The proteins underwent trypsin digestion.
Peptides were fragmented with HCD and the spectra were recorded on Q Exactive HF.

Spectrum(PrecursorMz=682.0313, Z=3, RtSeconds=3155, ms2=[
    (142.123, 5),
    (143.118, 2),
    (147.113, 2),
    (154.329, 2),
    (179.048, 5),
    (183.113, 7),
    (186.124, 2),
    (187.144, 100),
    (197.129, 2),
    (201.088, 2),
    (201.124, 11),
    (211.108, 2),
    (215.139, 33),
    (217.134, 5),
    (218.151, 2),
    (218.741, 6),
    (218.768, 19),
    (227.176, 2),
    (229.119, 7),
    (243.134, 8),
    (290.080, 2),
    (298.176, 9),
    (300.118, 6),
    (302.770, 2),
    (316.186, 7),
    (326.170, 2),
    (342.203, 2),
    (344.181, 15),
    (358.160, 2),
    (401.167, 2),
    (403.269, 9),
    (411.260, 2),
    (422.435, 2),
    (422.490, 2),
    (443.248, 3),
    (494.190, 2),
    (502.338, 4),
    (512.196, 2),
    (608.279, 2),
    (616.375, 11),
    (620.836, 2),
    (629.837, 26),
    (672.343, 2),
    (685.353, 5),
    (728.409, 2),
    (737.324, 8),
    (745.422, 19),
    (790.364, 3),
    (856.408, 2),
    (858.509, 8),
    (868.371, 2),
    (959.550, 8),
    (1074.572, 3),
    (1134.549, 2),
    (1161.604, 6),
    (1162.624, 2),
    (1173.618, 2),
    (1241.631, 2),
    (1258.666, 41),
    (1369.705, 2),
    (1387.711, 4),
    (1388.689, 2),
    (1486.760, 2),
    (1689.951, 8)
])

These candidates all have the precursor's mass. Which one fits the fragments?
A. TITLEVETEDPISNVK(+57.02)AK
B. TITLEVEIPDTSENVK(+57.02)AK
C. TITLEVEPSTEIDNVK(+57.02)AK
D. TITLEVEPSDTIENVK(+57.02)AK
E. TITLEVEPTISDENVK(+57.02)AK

TITLEVEPSDTIENVK(+57.02)AK, candidate D.

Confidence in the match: 0.90
Fragment assignments: 147.113 is y1 | 187.144 is a2 | 197.129 is b2-H2O | 201.124 is y2-NH3 | 211.108 is internal-EV-H2O | 215.139 is b2 | 218.151 is y2 | 229.119 is internal-EV | 243.134 is internal-LE | 298.176 is b3-H2O | 300.118 is internal-PSD | 316.186 is b3 | 326.170 is internal-VEP | 342.203 is internal-LEV | 344.181 is internal-TLE | 358.160 is internal-EVE | 401.167 is internal-PSDT | 403.269 is y3 | 411.260 is b4-H2O | 443.248 is internal-TLEV | 502.338 is y4 | 616.375 is y5 | 620.836 is y11-H2O++ | 629.837 is y11++ | 685.353 is y12-H2O++ | 745.422 is y6 | 858.509 is y7 | 959.550 is y8 | 1074.572 is y9 | 1161.604 is y10 | 1241.631 is y11-NH3 | 1258.666 is y11 | 1369.705 is y12-H2O | 1387.711 is y12 | 1486.760 is y13